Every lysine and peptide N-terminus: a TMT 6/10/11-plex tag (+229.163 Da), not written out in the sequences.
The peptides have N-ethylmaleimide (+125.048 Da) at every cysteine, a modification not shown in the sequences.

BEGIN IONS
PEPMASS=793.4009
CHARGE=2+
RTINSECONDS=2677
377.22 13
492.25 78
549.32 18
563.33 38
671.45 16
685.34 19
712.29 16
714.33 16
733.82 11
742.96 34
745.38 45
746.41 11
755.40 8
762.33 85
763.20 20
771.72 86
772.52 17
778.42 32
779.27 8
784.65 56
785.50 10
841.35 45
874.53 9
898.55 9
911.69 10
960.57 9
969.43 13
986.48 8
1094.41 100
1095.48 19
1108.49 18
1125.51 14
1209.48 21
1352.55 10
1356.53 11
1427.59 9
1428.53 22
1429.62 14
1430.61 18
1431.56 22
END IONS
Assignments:
ion	m/z
y7	745.38
y8 +E	874.53
y10 +GY	1094.41
y11 +D	1209.48
b1 +F	377.22
b2 +D	492.25
b3 +G	549.32
b4 +Y	712.29
b5 +E	841.35
b7 +GA	969.43
b8 +R	1125.51
b8²⁺	563.33
b10²⁺ +PF	685.34
b11²⁺ +P	733.82
b8-NH3	1108.49
b10-NH3	1352.55
precursor-H2O²⁺	784.65
y7 isotope	746.41
y10 isotope	1095.48
ID: FDGYEGARPFPT
Probability: 99%
Formula: C71[13C]4H105N16[15N]O21; Precursor mass error: +6.1 ppm; Explained intensity: 55%; Taxon: Mus musculus; Residues the ladder does not order: G6-A7, P9-F10

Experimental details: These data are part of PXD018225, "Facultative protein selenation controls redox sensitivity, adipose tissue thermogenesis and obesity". Taxonomy: Mus musculus. Proteolysis was carried out with trypsin. The spectra come from LTQ Orbitrap Velos, and fragmentation was by CID. MS2 resolution: low (0.5 m/z tolerance).